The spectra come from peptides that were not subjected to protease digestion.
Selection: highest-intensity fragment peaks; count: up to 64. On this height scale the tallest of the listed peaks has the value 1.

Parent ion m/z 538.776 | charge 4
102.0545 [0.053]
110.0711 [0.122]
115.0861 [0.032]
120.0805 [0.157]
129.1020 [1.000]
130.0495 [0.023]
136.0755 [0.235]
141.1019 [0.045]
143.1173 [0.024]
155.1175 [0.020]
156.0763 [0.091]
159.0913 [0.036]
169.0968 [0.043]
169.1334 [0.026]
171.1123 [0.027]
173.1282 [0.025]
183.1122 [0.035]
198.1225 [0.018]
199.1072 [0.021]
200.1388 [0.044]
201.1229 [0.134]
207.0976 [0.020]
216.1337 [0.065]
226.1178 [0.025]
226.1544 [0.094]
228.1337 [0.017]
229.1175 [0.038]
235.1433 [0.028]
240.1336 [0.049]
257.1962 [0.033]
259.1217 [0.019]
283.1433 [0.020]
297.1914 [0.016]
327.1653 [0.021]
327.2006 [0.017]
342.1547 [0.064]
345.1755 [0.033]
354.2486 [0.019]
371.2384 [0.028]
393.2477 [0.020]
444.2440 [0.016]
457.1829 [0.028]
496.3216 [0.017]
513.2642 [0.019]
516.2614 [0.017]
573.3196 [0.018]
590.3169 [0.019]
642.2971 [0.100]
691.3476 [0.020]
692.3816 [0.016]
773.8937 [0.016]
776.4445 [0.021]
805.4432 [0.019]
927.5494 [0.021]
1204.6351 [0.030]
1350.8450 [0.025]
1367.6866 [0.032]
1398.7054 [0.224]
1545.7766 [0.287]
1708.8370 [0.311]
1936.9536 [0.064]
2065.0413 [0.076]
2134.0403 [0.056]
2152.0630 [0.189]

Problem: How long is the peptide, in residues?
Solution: 18 amino acid residues.

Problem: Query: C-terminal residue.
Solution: H = histidine.

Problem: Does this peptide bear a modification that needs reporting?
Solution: None to report.

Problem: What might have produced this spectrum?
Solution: SKEVYFAERVTSLGKDWH
Certainty: 0.99
Also possible: none

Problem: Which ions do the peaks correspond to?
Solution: 102.0545 (imm. E), 110.0711 (imm. H), 120.0805 (imm. F), 136.0755 (imm. Y), 143.1173 (internal-LG-CO), 156.0763 (y1), 159.0913 (imm. W), 171.1123 (internal-LG), 173.1282 (internal-VT-CO), 183.1122 (internal-VT-H2O), 198.1225 (b2-H2O), 199.1072 (b2-NH3), 201.1229 (internal-VT), 216.1337 (b2), 229.1175 (internal-EV), 327.1653 (b3-H2O), 342.1547 (y2), 345.1755 (b3), 444.2440 (b4), 457.1829 (y3), 642.2971 (y5), 691.3476 (y12-NH3++), 1398.7054 (y12), 1545.7766 (y13), 1708.8370 (y14), 1936.9536 (y16), 2065.0413 (y17), 2152.0630 (p)

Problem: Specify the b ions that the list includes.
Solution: b2, b3 and b4.

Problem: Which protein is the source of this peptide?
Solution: Cysteine-rich protein 1 (CRIP1, Q56K04), residues 8 to 25; the same sequence is also encoded elsewhere (other genes: 1).

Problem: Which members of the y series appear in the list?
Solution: y1, y2, y3, y5, y12, y13, y14, y16 and y17.